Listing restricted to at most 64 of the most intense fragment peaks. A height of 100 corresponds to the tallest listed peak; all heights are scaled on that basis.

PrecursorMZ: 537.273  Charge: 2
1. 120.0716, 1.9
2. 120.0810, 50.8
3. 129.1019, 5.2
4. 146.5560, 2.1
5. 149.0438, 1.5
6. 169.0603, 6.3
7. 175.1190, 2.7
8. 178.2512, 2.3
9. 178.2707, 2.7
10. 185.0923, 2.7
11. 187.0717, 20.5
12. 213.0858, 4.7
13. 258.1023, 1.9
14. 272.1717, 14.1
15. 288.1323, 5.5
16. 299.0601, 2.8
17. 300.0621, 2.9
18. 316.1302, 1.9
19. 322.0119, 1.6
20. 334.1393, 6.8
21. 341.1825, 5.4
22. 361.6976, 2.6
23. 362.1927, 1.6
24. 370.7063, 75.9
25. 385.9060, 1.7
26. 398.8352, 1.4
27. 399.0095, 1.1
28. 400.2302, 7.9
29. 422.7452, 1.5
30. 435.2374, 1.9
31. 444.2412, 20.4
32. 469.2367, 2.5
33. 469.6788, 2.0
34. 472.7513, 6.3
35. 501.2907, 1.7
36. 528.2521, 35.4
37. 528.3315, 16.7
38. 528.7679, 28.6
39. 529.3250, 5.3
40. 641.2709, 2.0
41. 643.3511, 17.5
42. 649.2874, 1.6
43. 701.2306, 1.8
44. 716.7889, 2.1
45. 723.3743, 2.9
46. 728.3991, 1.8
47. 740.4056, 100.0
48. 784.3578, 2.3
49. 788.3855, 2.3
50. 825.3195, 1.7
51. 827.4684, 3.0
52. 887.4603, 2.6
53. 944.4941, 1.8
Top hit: EGFPDKQPR
Confidence: 0.99
Formula: C47H72N14O15
Monoisotopic mass: 1072.5302 Da
Bonds covered: 7 of 8
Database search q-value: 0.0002
Source protein: Protein S100-A4 (S100A4, P26447)
Order not shown by the fragments: D5-K6
Peak annotations:
- 120.0810: immonium F
- 169.0603: b_2-H2O
- 175.1190: y_1
- 185.0923: int(PD-CO)
- 187.0717: b_2
- 213.0858: int(PD)
- 272.1717: y_2
- 316.1302: b_3-H2O
- 334.1393: b_3
- 341.1825: int(PDK)
- 361.6976: y_6-H2O++
- 362.1927: y_6-NH3++
- 370.7063: y_6++
- 400.2302: y_3
- 435.2374: y_7-H2O++
- 444.2412: y_7++
- 472.7513: y_8++
- 643.3511: y_5
- 723.3743: y_6-NH3
- 740.4056: y_6
- 784.3578: b_7-H2O
- 944.4941: y_8

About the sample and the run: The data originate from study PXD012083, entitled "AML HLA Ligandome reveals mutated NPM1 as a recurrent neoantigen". Derived from Homo sapiens. The sample: clinical group: acute myeloid leukemia; extract: HLA-bound peptides (immunoprecipitation). A protease was not used on the sample before the peptides were measured. Fragmentation | HCD.